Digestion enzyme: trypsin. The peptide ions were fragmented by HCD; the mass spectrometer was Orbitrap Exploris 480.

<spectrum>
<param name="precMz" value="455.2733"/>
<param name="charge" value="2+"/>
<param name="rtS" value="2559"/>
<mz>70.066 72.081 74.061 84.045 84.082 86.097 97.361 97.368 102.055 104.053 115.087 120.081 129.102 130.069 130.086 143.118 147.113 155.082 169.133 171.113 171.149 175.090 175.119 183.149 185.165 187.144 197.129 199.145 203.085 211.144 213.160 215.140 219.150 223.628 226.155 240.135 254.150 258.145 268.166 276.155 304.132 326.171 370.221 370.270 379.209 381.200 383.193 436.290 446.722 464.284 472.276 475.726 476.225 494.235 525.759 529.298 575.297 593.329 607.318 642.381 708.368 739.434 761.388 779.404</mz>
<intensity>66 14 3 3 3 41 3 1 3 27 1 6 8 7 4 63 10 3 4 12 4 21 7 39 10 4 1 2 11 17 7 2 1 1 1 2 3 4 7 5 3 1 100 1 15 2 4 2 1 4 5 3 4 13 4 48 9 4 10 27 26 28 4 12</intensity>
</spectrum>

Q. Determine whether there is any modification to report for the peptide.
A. None.

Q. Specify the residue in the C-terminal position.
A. K (lysine).

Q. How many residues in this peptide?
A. It contains 9 residues.

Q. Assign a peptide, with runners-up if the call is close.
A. GLPLGPVEK, probability 0.99

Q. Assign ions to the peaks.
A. 370.221 (y7^2+), 70.066 (Imm-P), 143.118 (a2), 529.298 (y5), 86.097 (Imm-L/I), 183.149 (internal LP-28), 739.434 (y7), 642.381 (y6), 211.144 (internal LP), 72.081 (Imm-V), 171.113 (b2), 147.113 (y1), 129.102 (y1-18), 268.166 (b3), 276.155 (y2), 472.276 (y4), 130.086 (y1-17), 464.284 (internal PLGPV), 383.193 (internal GPVE), 169.133 (internal PV-28), 593.329 (internal PLGPVE), 258.145 (y2-18), 84.045 (Imm-E-18), 254.150 (internal GPV), 102.055 (Imm-E), 84.082 (Imm-K-17), 155.082 (internal GP), 326.171 (internal PVE), 197.129 (internal PV)

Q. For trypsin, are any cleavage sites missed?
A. No site was missed.

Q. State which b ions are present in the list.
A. b2 and b3.